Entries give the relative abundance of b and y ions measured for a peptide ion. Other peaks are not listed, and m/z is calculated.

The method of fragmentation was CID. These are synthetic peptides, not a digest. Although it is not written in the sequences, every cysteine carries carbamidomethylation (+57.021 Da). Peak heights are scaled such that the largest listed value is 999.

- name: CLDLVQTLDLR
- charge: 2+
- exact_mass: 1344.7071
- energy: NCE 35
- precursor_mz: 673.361
质荷比	相对强度	归属
274.122	130	b_2
288.203	270	y_2
373.214	20	y_6²⁺
389.149	420	b_3
403.230	280	y_3
502.233	280	b_4
516.314	160	y_4
601.301	460	b_5
617.362	420	y_5
729.360	150	b_6
745.420	999	y_6
830.408	80	b_7
844.489	589	y_7
943.492	130	b_8
957.573	190	y_8
1058.519	120	b_9
1072.600	450	y_9
1171.603	40	b_10

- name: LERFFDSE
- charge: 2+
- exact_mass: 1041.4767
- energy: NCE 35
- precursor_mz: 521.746
质荷比	相对强度	归属
148.060	60	y_1
235.092	509	y_2
243.134	270	b_2
347.190	20	b_5²⁺
350.119	250	y_3
399.235	370	b_3
400.682	60	y_6²⁺
404.703	110	b_6²⁺
448.219	669	b_7²⁺
465.204	190	y_7²⁺
497.188	380	y_4
546.303	290	b_4
644.256	340	y_5
693.372	809	b_5
800.357	420	y_6
808.399	999	b_6
895.431	649	b_7
929.400	130	y_7

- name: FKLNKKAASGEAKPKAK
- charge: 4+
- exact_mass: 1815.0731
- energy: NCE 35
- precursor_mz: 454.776
质荷比	相对强度	归属
147.113	10	y_1
218.150	20	y_2
222.152	20	y_4²⁺
257.829	10	y_7³⁺
276.171	130	b_2
276.836	60	y_8³⁺
286.200	10	y_5²⁺
316.200	20	b_5²⁺
321.719	330	y_6²⁺
380.247	130	b_6²⁺
386.240	10	y_7²⁺
389.255	40	b_3
395.903	110	y_12³⁺
414.751	20	y_8²⁺
415.766	50	b_7²⁺
438.602	70	y_13³⁺
443.298	390	y_4
458.267	40	y_9²⁺
476.616	50	y_14³⁺
490.952	40	b_14³⁺
493.785	100	y_10²⁺
494.801	50	b_9²⁺
503.298	180	b_4
514.310	999	y_15³⁺
523.311	120	b_10²⁺
529.304	460	y_11²⁺
533.651	190	b_15³⁺
557.330	480	b_16³⁺
571.393	40	y_5
587.833	559	b_11²⁺
593.351	100	y_12²⁺
623.351	190	b_12²⁺
631.393	90	b_5
642.430	30	y_6
657.399	30	y_13²⁺
687.399	60	b_13²⁺
714.420	10	y_14²⁺
770.962	20	y_15²⁺
771.472	20	y_7
901.562	10	b_8

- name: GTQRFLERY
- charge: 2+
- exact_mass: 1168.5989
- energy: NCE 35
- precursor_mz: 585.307
质荷比	相对强度	归属
222.122	45	b_4²⁺
287.135	227	b_3
338.182	409	y_2
352.198	182	b_6²⁺
416.719	91	b_7²⁺
443.236	182	b_4
467.225	182	y_3
494.770	999	b_8²⁺
506.272	91	y_7²⁺
556.796	182	y_8²⁺
703.389	227	b_6
727.377	409	y_5
832.431	681	b_7

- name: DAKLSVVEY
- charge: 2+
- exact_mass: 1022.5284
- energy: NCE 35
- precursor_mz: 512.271
质荷比	相对强度	归属
182.081	250	y_1
187.071	30	b_2
311.124	220	y_2
315.166	50	b_3
357.213	60	b_7²⁺
410.192	200	y_3
421.735	230	b_8²⁺
428.250	70	b_4
454.758	70	y_8²⁺
515.282	40	b_5
596.293	130	y_5
614.351	330	b_6
709.377	110	y_6
713.419	679	b_7
837.472	70	y_7
842.462	999	b_8

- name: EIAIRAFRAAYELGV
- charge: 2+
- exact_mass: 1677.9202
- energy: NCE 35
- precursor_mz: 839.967
质荷比	相对强度	归属
288.192	20	y_3
314.171	30	b_3
439.740	10	y_8²⁺
479.285	70	b_8²⁺
513.274	20	y_9²⁺
514.804	30	b_9²⁺
548.793	20	y_10²⁺
550.322	70	b_10²⁺
580.298	20	y_5
583.356	110	b_5
626.844	90	y_11²⁺
631.854	220	b_11²⁺
651.335	30	y_6
654.393	70	b_6
683.385	80	y_12²⁺
696.375	989	b_12²⁺
718.904	80	y_13²⁺
722.372	170	y_7
752.917	160	b_13²⁺
775.446	999	y_14²⁺
781.428	390	b_14²⁺
801.462	60	b_7
878.473	60	y_8
957.563	60	b_8
1025.542	90	y_9
1028.600	10	b_9
1096.579	270	y_10
1252.680	10	y_11

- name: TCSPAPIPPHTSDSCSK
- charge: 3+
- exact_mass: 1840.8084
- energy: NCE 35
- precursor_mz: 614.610
质荷比	相对强度	归属
234.145	10	y_2
262.086	120	b_2
349.118	100	b_3
481.208	20	y_4
517.208	30	b_5
529.758	120	b_10²⁺
558.243	300	y_10²⁺
596.234	80	y_5
663.311	210	y_12²⁺
698.830	50	y_13²⁺
727.344	160	b_7
747.356	709	y_14²⁺
784.314	30	y_7
790.872	999	y_15²⁺
1018.426	10	y_9
1058.509	20	b_10
1115.479	40	y_10

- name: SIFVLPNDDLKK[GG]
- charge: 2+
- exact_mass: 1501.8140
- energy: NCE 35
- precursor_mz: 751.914
质荷比	相对强度	归属
261.156	30	y_1
348.192	140	b_3
389.251	30	y_2
447.260	200	b_4
472.246	30	y_7²⁺
502.335	40	y_3
528.788	50	y_8²⁺
560.344	150	b_5
578.322	40	y_9²⁺
617.362	30	y_4
621.840	10	b_11²⁺
651.856	180	y_10²⁺
657.397	10	b_6
708.398	30	y_11²⁺
732.389	20	y_5
846.432	30	y_6
886.467	20	b_8
943.484	999	y_7
1001.494	20	b_9
1056.568	240	y_8
1114.578	20	b_10
1155.637	50	y_9
1242.673	30	b_11
1302.705	10	y_10

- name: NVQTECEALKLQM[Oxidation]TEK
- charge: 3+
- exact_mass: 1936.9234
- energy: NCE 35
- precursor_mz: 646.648
质荷比	相对强度	归属
214.119	40	b_2
342.177	30	b_3
587.282	10	b_10²⁺
603.824	20	y_10²⁺
683.839	40	y_11²⁺
748.360	60	y_12²⁺
765.381	10	y_6
798.884	310	y_13²⁺
861.341	20	b_7
862.913	999	y_14²⁺

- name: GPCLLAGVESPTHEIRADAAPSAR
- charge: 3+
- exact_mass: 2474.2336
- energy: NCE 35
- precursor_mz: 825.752
质荷比	相对强度	归属
315.112	40	b_3
428.196	40	b_4
457.744	10	y_9²⁺
514.286	70	y_10²⁺
541.280	60	b_5
572.315	80	y_6
612.317	120	b_6
647.337	20	y_12²⁺
660.324	10	b_13²⁺
669.339	40	b_7
697.860	20	y_13²⁺
746.387	150	y_14²⁺
758.379	20	y_8
768.407	90	b_8
781.388	40	b_15²⁺
789.903	340	y_15²⁺
854.424	470	y_16²⁺
859.438	10	b_16²⁺
897.450	40	b_9
903.958	210	y_17²⁺
932.469	999	y_18²⁺
952.470	60	b_18²⁺
967.988	819	y_19²⁺
984.482	20	b_10
1023.507	20	b_20²⁺
1024.530	390	y_20²⁺
1081.535	140	b_11
1151.068	10	b_23²⁺
1161.087	40	y_22²⁺
1182.582	20	b_12
1293.666	10	y_12
1448.684	20	b_14

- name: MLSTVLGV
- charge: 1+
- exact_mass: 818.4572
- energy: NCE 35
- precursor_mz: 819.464
质荷比	相对强度	归属
245.132	23	b_2
288.192	46	y_3
332.164	34	b_3
387.260	57	y_4
433.212	23	b_4
488.308	103	y_5
532.280	804	b_5
575.340	103	y_6
645.364	999	b_6
688.424	46	y_7
702.385	402	b_7

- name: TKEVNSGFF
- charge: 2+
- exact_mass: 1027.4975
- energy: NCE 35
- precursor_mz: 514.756
质荷比	相对强度	归属
166.086	360	y_1
229.634	20	b_4²⁺
230.150	250	b_2
313.155	180	y_2
359.193	80	b_3
370.176	50	y_3
432.217	160	b_8²⁺
457.208	320	y_4
458.261	849	b_4
464.232	20	y_8²⁺
571.251	619	y_5
572.304	639	b_5
659.336	120	b_6
670.320	50	y_6
716.357	160	b_7
799.362	420	y_7
863.426	999	b_8

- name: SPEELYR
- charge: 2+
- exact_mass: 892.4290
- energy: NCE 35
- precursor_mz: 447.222
质荷比	相对强度	归属
175.119	130	y_1
185.092	160	b_2
314.135	120	b_3
338.182	320	y_2
355.179	30	y_5²⁺
403.706	999	y_6²⁺
451.266	50	y_3
556.261	70	b_5
580.309	340	y_4
709.352	450	y_5
719.325	30	b_6
806.404	20	y_6

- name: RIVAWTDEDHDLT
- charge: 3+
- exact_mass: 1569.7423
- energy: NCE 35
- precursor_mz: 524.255
质荷比	相对强度	归属
313.692	50	b_5²⁺
364.216	50	b_6²⁺
369.261	20	b_3
421.730	10	b_7²⁺
422.670	30	y_7²⁺
440.298	80	b_4
473.193	80	y_8²⁺
486.251	40	b_8²⁺
600.262	20	y_5
601.752	10	y_10²⁺
626.377	120	b_5
669.807	80	b_11²⁺
726.349	839	b_12²⁺
727.425	999	b_6
729.305	50	y_6
842.452	20	b_7
844.332	40	y_7